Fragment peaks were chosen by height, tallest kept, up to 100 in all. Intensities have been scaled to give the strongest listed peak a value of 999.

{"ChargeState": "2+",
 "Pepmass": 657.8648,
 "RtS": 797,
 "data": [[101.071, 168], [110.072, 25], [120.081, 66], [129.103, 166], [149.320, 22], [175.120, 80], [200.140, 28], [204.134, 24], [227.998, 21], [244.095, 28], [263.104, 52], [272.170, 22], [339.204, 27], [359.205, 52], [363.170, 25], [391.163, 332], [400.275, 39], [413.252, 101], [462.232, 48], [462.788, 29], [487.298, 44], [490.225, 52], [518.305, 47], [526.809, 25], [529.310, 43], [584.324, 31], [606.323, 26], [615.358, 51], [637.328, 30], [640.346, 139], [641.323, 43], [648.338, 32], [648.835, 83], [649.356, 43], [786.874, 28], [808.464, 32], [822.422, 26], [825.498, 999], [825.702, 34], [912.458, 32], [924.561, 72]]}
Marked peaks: 825.498 y(7), 391.163 b(3), 101.071 imm. Q, 413.252 y(7)^2, 924.561 y(8), 120.081 imm. F, 263.104 b(2), 359.205 y(3), 490.225 b(4), 615.358 y(5), 462.232 a(4), 518.305 y(9)-NH3^2, 487.298 y(4), 649.356 parent-NH3^2, 808.464 y(7)-NH3, 584.324 y(10)^2, 462.788 y(8)^2, 244.095 int DQ, 339.204 int PLQ, 363.170 a(3), 526.809 y(9)^2
ID: FDQVPLQKPRS
Confidence: 0.99
Modified residues: none; Formula: C59H95N17O17; Monoisotopic mass: 1313.7092 Da; Mass error: +4.5 ppm; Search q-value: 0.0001; Neutral mass: 1313.715 Da; Order taken from the database: P5-L6, P9-S11

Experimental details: Sample organism: Acididesulfobacillus acetoxydans. Experimental condition: strain: DSM 29876; material: cells; medium: anoxic basal medium with glycerol and yeast extract; time: mid-exponential phase; treatment: sulfate as electron acceptor (20 mM sulfate). Proteins were proteolysed with trypsin. The measurements used Orbitrap Exploris 480 as the mass spectrometer and HCD for fragmentation.